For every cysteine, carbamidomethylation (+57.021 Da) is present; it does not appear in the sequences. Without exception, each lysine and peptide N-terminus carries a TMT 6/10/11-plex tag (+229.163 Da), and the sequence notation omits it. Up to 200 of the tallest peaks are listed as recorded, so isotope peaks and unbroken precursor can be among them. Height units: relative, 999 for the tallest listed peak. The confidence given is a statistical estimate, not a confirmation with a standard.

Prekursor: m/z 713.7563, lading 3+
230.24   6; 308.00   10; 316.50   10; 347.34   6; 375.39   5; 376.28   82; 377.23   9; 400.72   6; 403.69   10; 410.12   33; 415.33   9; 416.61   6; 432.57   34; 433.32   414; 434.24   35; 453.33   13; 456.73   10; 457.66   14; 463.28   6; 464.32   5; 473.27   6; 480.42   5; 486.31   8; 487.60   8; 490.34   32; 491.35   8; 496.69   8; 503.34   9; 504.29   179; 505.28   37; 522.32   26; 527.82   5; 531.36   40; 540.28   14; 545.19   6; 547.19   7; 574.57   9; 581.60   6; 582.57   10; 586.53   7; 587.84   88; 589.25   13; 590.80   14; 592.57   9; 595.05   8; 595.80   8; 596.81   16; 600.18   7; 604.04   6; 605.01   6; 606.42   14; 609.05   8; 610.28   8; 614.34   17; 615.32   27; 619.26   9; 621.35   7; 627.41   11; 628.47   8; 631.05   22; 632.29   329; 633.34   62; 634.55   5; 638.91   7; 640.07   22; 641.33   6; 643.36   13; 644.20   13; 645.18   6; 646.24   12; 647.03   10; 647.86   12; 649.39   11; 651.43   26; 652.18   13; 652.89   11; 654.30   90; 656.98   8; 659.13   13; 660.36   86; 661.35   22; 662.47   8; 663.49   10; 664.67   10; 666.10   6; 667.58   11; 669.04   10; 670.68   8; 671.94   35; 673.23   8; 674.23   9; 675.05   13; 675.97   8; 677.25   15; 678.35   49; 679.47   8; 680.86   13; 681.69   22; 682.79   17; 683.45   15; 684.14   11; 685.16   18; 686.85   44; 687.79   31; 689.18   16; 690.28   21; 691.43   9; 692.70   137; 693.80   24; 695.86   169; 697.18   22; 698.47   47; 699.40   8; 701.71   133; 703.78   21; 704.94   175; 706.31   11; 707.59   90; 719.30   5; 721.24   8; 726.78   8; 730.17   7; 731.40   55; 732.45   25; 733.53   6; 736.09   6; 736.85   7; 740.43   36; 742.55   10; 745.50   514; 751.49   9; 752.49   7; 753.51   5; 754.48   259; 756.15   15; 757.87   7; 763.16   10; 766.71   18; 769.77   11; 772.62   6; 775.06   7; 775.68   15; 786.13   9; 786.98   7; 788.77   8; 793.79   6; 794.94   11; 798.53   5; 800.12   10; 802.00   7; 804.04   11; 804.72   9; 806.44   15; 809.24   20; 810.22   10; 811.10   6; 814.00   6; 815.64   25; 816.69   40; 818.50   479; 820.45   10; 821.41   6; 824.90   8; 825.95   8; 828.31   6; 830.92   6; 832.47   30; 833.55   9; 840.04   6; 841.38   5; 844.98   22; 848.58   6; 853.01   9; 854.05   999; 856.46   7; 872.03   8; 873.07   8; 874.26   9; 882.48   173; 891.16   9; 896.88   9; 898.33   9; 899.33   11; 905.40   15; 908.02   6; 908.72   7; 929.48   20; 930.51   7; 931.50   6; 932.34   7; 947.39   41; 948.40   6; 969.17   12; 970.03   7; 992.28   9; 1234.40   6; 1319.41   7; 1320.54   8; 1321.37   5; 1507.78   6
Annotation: 376.28 -> y(1) | 377.23 -> y(1) iso1 | 433.32 -> y(2) | 434.24 -> y(2) iso1 | 504.29 -> y(3) | 505.28 -> y(3) iso1 | 587.84 -> b(9)-H2O 2+ | 615.32 -> y(4)-NH3 | 632.29 -> y(4) | 633.34 -> y(4) iso1 | 654.30 -> b(10) 2+ | 695.86 -> b(11)-H2O 2+ | 704.94 -> b(11) 2+ | 707.59 -> p-H2O 3+ | 731.40 -> y(5) | 732.45 -> y(5) iso1 | 745.50 -> b(12)-H2O 2+ | 754.48 -> b(12) 2+ | 818.50 -> b(13) 2+ | 832.47 -> y(6) | 833.55 -> y(6) iso1 | 844.98 -> b(14)-H2O 2+ | 854.05 -> b(14) 2+ | 882.48 -> b(15) 2+ | 929.48 -> y(7)-H2O | 930.51 -> y(7)-H2O iso1 | 947.39 -> y(7) | 948.40 -> y(7) iso1
Shortlist:
1. VHNLLVSSLDTVQAGK	0.99
Elemental formula: C89[13C]8H165N23[15N]2O28
Precursor error: +0.3 ppm
Intensity explained: 65%
Bond coverage: 7 of 15
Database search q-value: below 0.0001
Source protein: HEAT repeat-containing protein 5B (Heatr5b, Q8C547)
Residues: 1388-1403

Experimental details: The specimen is from Mus musculus. Cleaved with trypsin. Fragmentation by CID. Fragment tolerance: 0.5 m/z.